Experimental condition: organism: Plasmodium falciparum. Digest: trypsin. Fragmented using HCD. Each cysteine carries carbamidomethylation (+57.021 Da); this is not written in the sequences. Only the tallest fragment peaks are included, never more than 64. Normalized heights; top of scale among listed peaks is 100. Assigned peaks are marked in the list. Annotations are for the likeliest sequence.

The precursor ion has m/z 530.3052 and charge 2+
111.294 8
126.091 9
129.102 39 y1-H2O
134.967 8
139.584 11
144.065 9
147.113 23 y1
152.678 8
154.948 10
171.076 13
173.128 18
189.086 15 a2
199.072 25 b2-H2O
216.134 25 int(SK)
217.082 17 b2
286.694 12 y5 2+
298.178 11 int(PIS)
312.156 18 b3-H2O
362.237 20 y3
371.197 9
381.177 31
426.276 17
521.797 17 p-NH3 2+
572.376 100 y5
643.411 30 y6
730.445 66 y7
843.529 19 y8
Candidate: ESLSAPISKK (confidence 0.99)
Molecular formula: C46H82N12O16 | Precursor error: -1.3 ppm | Cleavages seen: 6 of 9 | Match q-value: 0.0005 | Precursor neutral mass: 1058.596 Da | Order not fixed by the main ion series: E1-S2, P6-I7, S8-K9